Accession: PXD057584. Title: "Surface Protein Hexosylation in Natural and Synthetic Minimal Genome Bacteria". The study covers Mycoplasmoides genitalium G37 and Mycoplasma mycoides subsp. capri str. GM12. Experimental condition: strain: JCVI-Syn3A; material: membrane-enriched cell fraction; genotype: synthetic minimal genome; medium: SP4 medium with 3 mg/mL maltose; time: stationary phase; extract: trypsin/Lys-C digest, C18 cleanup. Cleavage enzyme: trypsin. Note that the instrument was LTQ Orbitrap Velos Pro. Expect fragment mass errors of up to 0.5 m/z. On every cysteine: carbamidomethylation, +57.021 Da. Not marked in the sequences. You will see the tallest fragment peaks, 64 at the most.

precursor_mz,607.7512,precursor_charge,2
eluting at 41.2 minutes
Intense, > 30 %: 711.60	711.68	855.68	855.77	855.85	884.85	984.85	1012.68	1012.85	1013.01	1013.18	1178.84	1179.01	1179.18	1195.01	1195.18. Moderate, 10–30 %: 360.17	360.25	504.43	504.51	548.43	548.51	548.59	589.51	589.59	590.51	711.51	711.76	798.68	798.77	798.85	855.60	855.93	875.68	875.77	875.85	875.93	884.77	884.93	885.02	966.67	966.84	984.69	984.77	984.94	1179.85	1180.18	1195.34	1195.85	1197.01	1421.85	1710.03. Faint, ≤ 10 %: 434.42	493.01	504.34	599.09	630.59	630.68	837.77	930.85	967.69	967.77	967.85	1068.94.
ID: DDEGSYNWTK
Reliability: good
Modifications: none | Molecular formula: C52H71N13O21 | Calculated monoisotopic mass: 1213.4887 Da | Explained intensity: 16% | Backbone bonds with an ion: 6 of 9 | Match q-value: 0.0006 | Measured neutral mass: 1213.488 Da | Peptide ends: one end was not made by the enzyme | Order not shown by the fragments: W8-K10
Assignments: b3 at 360.25, y3 at 434.42, y8 2+ at 493.01, b5 at 504.43, y4 at 548.51, precursor-H2O 2+ at 599.09, y5 at 711.68, y6 at 798.77, y7-H2O at 837.77, y7 at 855.77, y8-H2O at 966.67, y8 at 984.85